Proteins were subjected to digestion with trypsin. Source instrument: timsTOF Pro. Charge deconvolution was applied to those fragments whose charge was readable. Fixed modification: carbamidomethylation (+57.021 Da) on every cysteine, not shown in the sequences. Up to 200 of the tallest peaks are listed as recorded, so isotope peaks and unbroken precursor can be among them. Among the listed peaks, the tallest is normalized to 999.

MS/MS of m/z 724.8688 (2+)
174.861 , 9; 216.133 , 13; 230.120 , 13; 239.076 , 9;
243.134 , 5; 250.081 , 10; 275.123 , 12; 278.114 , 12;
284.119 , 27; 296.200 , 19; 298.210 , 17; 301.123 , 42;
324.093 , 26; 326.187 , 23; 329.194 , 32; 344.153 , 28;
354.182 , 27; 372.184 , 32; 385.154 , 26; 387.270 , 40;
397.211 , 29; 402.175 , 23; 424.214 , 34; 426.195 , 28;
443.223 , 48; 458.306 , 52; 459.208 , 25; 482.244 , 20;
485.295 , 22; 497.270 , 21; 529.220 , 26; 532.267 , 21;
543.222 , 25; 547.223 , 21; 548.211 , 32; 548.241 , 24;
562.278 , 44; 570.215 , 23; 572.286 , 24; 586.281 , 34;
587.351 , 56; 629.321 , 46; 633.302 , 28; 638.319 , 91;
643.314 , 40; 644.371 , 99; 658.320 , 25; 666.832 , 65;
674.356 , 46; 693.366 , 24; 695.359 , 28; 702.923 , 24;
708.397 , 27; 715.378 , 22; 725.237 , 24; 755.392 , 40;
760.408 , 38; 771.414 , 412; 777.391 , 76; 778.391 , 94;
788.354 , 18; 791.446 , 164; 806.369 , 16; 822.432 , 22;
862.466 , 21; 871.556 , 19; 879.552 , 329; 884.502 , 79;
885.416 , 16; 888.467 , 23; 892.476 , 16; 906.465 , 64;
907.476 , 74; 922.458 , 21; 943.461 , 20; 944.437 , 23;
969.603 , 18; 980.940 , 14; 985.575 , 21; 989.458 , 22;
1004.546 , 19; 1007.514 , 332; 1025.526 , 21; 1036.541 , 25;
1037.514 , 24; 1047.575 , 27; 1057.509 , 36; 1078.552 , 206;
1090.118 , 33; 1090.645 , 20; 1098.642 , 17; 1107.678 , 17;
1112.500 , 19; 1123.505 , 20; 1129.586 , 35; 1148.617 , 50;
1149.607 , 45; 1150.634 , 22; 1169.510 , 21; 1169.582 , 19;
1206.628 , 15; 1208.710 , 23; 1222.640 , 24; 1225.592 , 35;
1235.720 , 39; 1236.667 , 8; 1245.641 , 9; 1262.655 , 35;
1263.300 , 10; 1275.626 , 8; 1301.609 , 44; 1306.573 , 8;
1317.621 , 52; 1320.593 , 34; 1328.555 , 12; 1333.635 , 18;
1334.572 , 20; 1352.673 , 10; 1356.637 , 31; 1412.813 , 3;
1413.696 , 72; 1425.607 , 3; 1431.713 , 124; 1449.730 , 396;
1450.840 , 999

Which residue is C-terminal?
The residue is lysine (K).

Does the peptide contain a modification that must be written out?
Negative.

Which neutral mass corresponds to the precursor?
(m/z − 1.00728) × 2 = 1447.723 Da.

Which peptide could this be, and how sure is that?
- WNTYIPLHYNK (almost certain, 99%)

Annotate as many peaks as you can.
y3+ +YNK: 424.21
y5+ +LH: 674.36
y6+ +P: 771.41
y7+ +I: 884.50
y8+ +Y: 1047.58
y9+ +T: 1148.62
y10+ +N: 1262.66
b3+ +WNT: 402.18
b7+: 888.47
b8+ +H: 1025.53
y10-NH3+: 1245.64
b3-NH3+: 385.15
b4-H2O+: 547.22
b4-NH3+: 548.21
b8-H2O+: 1007.51
b9-NH3++: 586.28
b10-NH3++: 643.31

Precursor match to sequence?
Calculated m/z: 724.8697; error: -1.2 ppm.

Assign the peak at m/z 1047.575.
m/z 1047.575 is labelled y8+, which refers to the last 8 residues (YIPLHYNK), charge 1+.

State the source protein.
Starch-binding domain-containing protein 1 (STBD1, O95210), residues 293 to 303.